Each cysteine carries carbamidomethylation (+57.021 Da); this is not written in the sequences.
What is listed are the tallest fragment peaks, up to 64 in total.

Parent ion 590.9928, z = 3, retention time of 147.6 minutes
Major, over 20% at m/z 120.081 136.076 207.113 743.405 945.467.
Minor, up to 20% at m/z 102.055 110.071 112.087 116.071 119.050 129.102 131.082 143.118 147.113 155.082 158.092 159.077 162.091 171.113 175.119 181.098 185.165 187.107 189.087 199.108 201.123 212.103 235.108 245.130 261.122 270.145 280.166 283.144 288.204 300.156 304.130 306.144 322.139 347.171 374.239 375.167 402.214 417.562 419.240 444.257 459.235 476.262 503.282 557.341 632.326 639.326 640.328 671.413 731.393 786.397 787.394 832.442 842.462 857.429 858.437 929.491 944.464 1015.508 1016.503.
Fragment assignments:
147.113 y1
374.239 y4
503.282 y5
632.326 y6
731.393 y7
832.442 y8
929.491 y9
444.257 b4
557.341 b5
743.405 b7
129.102 y1-H2O
102.055 E immonium
112.087 R-NH3 immonium
Top hit: RSSLLADVPTVEEAGVK [90%]
Modified residues: none
Precursor error: +2.4 ppm
Explained intensity: 14%
Bond coverage: 10 of 16
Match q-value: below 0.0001
Source protein: Tripartite tricarboxylate transporter family receptor (L490_4267, A0ABR4RJ62)
Organism: Bordetella bronchiseptica
Order taken from the database: R1-L4, A6-D7, A14-V16
Looks chimeric with: YASAFYGPFR (2+, m/z 589.79): y1 175.119, b2 235.108, b3 322.139, y3 419.240, y4 476.262, y5 639.326, y6 786.397, y7 857.429, y8 944.464

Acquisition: Origin (species): Bordetella bronchiseptica. The study examines how Bordetella species cope with copper excess. Bacteria grown in Stainer-Scholte medium with or without 2 mM CuSO4 were analysed by shotgun proteomics of soluble and insoluble fractions to find copper-induced proteins. Conditions of this sample: material: cells; medium: Stainer-Scholte medium. The digestion used trypsin. Note that the instrument was Q Exactive.